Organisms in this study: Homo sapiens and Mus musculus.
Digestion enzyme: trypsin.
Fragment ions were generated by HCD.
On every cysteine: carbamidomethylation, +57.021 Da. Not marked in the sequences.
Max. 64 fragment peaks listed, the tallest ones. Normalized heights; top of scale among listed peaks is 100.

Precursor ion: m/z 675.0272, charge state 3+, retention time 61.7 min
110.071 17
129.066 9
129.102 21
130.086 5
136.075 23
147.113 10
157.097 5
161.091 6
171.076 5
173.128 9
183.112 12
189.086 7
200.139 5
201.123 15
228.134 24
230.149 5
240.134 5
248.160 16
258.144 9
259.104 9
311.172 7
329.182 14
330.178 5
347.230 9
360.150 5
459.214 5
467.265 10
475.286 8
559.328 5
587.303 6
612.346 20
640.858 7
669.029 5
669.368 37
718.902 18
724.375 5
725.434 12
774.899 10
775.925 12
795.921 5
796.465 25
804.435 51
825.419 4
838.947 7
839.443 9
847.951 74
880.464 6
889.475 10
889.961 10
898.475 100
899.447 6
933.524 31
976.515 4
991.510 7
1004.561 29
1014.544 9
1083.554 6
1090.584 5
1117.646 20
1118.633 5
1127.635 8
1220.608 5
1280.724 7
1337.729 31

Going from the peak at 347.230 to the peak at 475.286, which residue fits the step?
Gap: 128.056 | Match: glutamine (Q) | Residue mass: 128.059

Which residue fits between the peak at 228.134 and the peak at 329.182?
The spacing comes out at 101.048. That corresponds to threonine (T), residue mass 101.048.

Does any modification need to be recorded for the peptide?
Nope.

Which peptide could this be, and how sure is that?
* AGVTSGNVGYLAHAIHQVTK - 99%

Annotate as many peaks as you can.
147.11 [y1], 248.16 [y2], 347.23 [y3], 475.29 [y4], 612.35 [y5], 725.43 [y6], 796.47 [y7], 933.52 [y8], 467.27 [y8 2+], 1004.56 [y9], 1117.65 [y10], 559.33 [y10 2+], 640.86 [y11 2+], 1337.73 [y12], 669.37 [y12 2+], 718.90 [y13 2+], 775.93 [y14 2+], 804.44 [y15 2+], 847.95 [y16 2+], 898.48 [y17 2+], 976.52 [y19 2+], 129.07 [b2], 228.13 [b3], 329.18 [b4], 774.90 [b16 2+], 129.10 [y1-H2O], 130.09 [y1-NH3], 230.15 [y2-H2O], 795.92 [y15-NH3 2+], 838.95 [y16-H2O 2+], 839.44 [y16-NH3 2+], 889.48 [y17-H2O 2+], 889.96 [y17-NH3 2+], 311.17 [b4-H2O], 200.14 [a3], 669.03 [parent-H2O 3+], 157.10 [int(GV)], 161.09 [int(TS-CO)], 171.08 [int(TS-H2O)], 173.13 [int(VT-CO)], 183.11 [int(VT-H2O)], 189.09 [int(TS)], 201.12 [int(VT)], 240.13 [int(GVT-H2O)], 258.14 [int(GVT)], 259.10 [int(SGN)], 360.15 [int(TSGN)], 110.07 [Imm-H], 136.08 [Imm-Y]